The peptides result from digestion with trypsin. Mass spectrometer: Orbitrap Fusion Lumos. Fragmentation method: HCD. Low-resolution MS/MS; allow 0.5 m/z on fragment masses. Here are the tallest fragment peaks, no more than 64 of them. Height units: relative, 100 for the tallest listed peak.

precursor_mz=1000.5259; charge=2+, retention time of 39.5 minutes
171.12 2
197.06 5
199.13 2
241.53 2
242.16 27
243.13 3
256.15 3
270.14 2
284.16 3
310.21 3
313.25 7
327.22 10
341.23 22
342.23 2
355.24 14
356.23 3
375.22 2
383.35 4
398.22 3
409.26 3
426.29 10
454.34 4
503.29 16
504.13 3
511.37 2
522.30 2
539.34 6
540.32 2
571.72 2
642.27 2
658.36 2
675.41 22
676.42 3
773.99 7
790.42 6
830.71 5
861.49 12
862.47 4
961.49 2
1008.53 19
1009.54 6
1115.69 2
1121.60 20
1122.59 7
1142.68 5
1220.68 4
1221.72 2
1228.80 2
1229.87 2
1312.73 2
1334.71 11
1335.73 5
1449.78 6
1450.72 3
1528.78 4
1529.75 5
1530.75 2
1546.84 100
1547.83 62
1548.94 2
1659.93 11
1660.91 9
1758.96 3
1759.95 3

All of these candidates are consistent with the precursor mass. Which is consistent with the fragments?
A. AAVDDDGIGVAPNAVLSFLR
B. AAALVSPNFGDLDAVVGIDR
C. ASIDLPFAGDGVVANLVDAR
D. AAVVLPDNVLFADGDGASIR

The answer is D. The b and y ion matches total 4 for A, 3 for B, 0 for C and 18 for D.

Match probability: 99%
Ion assignments: b3 (242.16), a4 (313.25), b4 (341.23), y3 (375.22), a5 (426.29), b5 (454.34), y5 (503.29), y5 13C (504.13), y7-NH3 (658.36), y7 (675.41), y7 13C (676.42), y15²⁺ (773.99), y8 (790.42), y16²⁺ (830.71), y9 or b9-H2O (861.49), y10 (1008.53), y10 13C (1009.54), y11 (1121.60), y12 (1220.68), y12 13C (1221.72), y13 (1334.71), y13 13C (1335.73), y14 (1449.78), y14 13C (1450.72), y15-H2O (1528.78), y15-NH3 (1529.75), y15-NH3 13C (1530.75), y15 (1546.84), y15 13C (1547.83), y16 (1659.93), y16 13C (1660.91), y17 (1758.96), y17 13C (1759.95)